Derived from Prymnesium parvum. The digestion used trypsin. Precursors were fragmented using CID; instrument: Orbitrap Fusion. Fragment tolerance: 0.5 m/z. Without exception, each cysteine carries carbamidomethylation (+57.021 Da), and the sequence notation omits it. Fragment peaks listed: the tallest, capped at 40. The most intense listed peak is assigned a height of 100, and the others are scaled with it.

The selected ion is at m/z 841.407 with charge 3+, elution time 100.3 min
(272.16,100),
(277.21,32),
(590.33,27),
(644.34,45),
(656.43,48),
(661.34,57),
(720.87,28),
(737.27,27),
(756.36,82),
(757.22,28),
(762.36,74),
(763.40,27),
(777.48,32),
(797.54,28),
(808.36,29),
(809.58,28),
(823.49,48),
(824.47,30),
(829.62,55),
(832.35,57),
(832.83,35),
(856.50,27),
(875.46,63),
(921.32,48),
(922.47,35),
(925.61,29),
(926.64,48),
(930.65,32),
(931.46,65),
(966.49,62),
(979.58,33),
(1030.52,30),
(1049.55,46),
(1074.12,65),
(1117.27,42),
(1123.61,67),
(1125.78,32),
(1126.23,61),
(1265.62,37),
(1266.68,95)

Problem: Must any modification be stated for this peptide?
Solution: No.

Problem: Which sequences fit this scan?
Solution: YLVSQGCIKPLCDLLTCNDPR - almost certain, 99%

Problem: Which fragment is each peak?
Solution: 272.16 -> y2, 661.34 -> y5, 762.36 -> y6, 875.46 -> y7, 737.27 -> y12^2, 966.49 -> y16^2, 1030.52 -> y17^2, 1074.12 -> y18^2, 1123.61 -> y19^2, 277.21 -> b2, 808.36 -> b7, 1049.55 -> b9, 931.46 -> b16^2, 1126.23 -> b19^2, 763.40 -> y6 iso1